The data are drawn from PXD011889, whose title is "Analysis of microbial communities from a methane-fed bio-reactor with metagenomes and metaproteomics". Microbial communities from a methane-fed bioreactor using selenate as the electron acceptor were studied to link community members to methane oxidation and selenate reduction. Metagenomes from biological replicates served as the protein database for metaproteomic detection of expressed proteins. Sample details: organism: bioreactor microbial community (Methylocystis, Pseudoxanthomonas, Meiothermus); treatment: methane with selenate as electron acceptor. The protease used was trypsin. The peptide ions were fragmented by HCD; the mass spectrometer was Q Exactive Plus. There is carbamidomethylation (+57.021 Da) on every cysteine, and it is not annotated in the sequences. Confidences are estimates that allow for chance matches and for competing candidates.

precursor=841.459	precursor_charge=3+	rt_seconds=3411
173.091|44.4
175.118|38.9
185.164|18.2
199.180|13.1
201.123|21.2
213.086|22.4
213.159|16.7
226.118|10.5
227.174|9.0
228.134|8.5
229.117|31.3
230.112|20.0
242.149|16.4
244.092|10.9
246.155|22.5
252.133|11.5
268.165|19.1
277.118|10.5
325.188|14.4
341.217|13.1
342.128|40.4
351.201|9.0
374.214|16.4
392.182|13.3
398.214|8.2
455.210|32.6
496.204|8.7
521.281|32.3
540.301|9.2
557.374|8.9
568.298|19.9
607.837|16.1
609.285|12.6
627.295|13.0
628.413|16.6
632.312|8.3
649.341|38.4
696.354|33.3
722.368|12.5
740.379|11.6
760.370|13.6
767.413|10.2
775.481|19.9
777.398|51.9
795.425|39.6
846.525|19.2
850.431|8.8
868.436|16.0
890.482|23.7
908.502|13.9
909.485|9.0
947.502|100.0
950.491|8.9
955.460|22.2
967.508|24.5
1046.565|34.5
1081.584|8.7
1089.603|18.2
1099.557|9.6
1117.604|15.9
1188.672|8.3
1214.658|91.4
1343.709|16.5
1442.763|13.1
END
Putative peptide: TAPDELLQVIVEPAVGLQQFQAR
Chance of being right: 0.99
Also possible: none close
Calculated mass: 2521.3540 Da
Intensity explained: 77%
Bonds covered: 18 of 22
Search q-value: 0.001
Precursor neutral mass: 2521.355 Da
Assigned peaks: y1 175.12, y2 246.16, y3 374.21, y4 521.28, y5 649.34, y6 777.40, y7 890.48, y8 947.50, y9 1046.57, y10 1117.60, y11 1214.66, y11++ 607.84, y12 1343.71, y13 1442.76, b2 173.09, b6 627.30, b7 740.38, b8 868.44, b9 967.51, y5-NH3 632.31, y6-NH3 760.37, b3-H2O 252.13, b5-H2O 496.20, b6-H2O 609.29, b7-H2O 722.37, b8-H2O 850.43, a3 242.15, int VI-CO 185.16, int LL-CO 199.18, int VE-CO 201.12, int PD 213.09, int VI 213.16, int LL 227.17, int QV 228.13, int VE 229.12, int PAV 268.17, int PAVG 325.19, int LQV 341.22, int PDE 342.13, int PDEL 455.21, int PDELL 568.30, int PDELLQ 696.35